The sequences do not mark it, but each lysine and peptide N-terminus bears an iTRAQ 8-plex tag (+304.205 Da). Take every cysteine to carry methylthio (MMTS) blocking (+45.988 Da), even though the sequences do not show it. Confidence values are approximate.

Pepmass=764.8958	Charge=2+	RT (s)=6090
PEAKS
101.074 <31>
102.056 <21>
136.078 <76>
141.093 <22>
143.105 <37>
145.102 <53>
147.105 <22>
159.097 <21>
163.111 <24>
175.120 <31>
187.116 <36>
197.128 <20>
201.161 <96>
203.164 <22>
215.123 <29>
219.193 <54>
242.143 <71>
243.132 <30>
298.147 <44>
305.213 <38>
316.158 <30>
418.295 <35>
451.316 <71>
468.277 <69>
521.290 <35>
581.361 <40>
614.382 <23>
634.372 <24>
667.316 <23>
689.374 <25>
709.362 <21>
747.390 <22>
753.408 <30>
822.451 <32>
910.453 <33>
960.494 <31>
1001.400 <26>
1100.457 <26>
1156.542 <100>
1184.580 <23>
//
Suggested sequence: YIGDGSGSDLQL
Match confidence: weak
Competing matches: none
Explained peaks:
b1	468.277
b2	581.361
b4	753.408
b9	1156.542
y2-NH3	243.132
imm. Y	136.078
whole tag	305.213

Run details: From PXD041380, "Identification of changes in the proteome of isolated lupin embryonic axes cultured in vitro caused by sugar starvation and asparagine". Organisms in this study: Lupinus albus and Lupinus mutabilis. Sample conditions: material: embryonic axes; time: 96 h in vitro culture; medium: Heller medium. Digest: trypsin. The experiment used Q Exactive as its mass spectrometer.